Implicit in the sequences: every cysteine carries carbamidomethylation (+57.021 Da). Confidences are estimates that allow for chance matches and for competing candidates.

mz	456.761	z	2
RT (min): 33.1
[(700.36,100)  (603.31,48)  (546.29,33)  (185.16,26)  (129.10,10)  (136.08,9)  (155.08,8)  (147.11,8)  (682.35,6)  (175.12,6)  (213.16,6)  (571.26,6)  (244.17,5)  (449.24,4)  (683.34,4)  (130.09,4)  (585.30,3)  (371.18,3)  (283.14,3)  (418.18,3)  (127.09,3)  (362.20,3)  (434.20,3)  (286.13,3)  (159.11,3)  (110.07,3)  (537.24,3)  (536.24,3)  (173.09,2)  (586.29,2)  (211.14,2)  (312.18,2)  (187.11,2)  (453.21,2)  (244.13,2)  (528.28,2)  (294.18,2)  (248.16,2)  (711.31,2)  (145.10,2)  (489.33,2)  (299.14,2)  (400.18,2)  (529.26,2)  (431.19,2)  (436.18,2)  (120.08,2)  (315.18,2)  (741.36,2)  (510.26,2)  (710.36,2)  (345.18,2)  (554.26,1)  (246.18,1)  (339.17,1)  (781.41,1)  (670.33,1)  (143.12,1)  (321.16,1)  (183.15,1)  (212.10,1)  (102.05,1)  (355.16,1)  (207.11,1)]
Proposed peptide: VLPGPSNTK 99%
Modified residues: none | Chemical formula: C40H69N11O13 | Calculated mass: 911.5076 Da | Intensity explained: 75% | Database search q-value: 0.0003 | From protein: 6-phosphogluconate dehydrogenase, decarboxylating (g.11512, A0A1B6F0W7) | Protein positions: 303-311 | Measured neutral mass: 911.507 Da | Residues the ladder does not order: V1-L2
What each peak is:
  147.11 y1 +K
  248.16 y2 +T
  362.20 y3 +N
  449.24 y4 +S
  546.29 y5 +P
  603.31 y6 +G
  700.36 y7 +P
  213.16 b2 +VL
  129.10 y1-H2O
  130.09 y1-NH3
  345.18 y3-NH3
  528.28 y5-H2O
  529.26 y5-NH3
  585.30 y6-H2O
  682.35 y7-H2O
  683.34 y7-NH3
  185.16 a2
  127.09 int(PG-CO)
  155.08 int(PG)
  183.15 int(LP-CO)
  211.14 int(LP)
  299.14 int(PSN)
  339.17 int(PGPS)
  400.18 int(PSNT)
  453.21 int(PGPSN)
  554.26 int(PGPSNT)

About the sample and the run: Sample conditions: organism: Cuerna striata; material: spermatostyles (pooled from several males); extract: SDS-PAGE gel slice, in-gel tryptic digest; fraction: gel slice 3. The peptides come from proteins digested with trypsin. The experiment used Orbitrap Fusion Lumos as its mass spectrometer.